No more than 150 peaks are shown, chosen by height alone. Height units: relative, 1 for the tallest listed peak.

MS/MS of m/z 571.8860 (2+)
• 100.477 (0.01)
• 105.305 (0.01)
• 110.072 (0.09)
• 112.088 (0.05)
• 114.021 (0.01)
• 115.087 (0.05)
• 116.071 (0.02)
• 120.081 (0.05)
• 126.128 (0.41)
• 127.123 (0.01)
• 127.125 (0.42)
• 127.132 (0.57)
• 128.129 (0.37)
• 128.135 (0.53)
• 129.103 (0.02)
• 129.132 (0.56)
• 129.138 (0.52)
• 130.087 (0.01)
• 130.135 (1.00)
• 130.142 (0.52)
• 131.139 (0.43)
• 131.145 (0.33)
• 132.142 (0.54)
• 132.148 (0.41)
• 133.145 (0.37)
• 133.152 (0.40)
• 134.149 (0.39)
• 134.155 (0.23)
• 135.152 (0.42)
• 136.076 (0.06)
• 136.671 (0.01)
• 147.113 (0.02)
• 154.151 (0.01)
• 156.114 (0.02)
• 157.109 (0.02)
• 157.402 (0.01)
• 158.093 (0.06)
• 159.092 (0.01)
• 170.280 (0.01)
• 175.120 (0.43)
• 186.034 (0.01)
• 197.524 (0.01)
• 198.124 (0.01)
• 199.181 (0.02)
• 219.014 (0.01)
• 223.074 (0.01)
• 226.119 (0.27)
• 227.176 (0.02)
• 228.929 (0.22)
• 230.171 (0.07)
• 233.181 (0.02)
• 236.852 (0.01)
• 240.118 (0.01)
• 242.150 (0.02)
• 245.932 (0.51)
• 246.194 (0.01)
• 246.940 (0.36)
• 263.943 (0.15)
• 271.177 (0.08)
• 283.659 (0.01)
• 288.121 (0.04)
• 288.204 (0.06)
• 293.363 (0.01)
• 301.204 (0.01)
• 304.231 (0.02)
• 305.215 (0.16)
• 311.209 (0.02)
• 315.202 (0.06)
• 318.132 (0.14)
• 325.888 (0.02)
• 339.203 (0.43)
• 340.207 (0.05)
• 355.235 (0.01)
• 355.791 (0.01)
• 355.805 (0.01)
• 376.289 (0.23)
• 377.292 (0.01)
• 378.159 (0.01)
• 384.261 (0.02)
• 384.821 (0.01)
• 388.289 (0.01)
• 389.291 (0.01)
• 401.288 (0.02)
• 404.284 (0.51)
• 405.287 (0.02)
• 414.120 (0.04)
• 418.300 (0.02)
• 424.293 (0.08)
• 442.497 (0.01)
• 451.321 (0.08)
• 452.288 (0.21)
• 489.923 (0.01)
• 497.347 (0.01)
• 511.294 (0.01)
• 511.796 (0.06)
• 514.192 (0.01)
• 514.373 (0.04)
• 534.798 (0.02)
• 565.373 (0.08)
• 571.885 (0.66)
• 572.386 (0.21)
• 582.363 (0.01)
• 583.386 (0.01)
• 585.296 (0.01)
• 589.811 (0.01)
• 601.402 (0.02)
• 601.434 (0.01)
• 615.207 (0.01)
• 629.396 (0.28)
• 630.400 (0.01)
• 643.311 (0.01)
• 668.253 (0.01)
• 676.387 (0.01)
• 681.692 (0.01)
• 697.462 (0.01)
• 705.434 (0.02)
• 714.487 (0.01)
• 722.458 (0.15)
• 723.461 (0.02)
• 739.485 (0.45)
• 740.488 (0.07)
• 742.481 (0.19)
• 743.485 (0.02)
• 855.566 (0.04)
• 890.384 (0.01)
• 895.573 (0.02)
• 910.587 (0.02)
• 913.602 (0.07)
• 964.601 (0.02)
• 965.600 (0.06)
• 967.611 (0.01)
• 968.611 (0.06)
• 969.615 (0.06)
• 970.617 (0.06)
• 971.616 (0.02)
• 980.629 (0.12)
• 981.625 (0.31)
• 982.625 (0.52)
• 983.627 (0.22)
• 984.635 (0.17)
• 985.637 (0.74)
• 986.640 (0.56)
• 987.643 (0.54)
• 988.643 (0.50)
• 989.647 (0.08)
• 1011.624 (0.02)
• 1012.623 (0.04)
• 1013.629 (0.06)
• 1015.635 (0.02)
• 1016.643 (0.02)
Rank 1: [TMTpro]-VPQLILR
Conf.: very likely, 95%
Modified residues: a TMTpro tag on the N-terminus; Molecular formula: C47[13C]7H96N12[15N]2O12; Taxon: Mus musculus; Precursor neutral mass: 1141.757 Da
Fragment annotation:
- 112.09: Imm-R-17
- 126.13: reporter ion
- 127.12: reporter ion
- 127.13: reporter ion
- 127.13: reporter ion
- 128.13: reporter ion
- 128.14: reporter ion
- 129.13: reporter ion
- 129.14: reporter ion
- 130.14: reporter ion
- 130.14: reporter ion
- 131.14: reporter ion
- 131.15: reporter ion
- 132.14: reporter ion
- 132.15: reporter ion
- 133.15: reporter ion
- 133.15: reporter ion
- 134.15: reporter ion
- 134.16: reporter ion
- 135.15: reporter ion
- 157.11: y1-18
- 158.09: y1-17
- 175.12: y1
- 271.18: y2-17
- 288.20: y2
- 305.22: whole tag
- 339.20: internal-PQL
- 340.21: internal-PQL+i
- 355.24: internal-QLI
- 376.29: a1
- 377.29: a1+i
- 384.26: y3-17
- 401.29: y3
- 404.28: b1
- 405.29: b1+i
- 452.29: internal-PQLI
- 497.35: y4-17
- 514.37: y4
- 565.37: internal-PQLIL
- 571.89: parent(2+)
- 572.39: parent(2+)+i
- 601.40: a3
- 629.40: b3
- 630.40: b3+i
- 714.49: a4
- 722.46: y6-17
- 723.46: y6-17+i
- 739.49: y6
- 740.49: y6+i
- 742.48: b4
- 743.49: b4+i
- 855.57: b5

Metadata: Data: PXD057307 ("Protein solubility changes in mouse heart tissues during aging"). Taxon: Mus musculus. Sample details: material: heart tissue; fraction: 31. Protease used: trypsin. How were the spectra acquired? On Q Exactive HF, using HCD.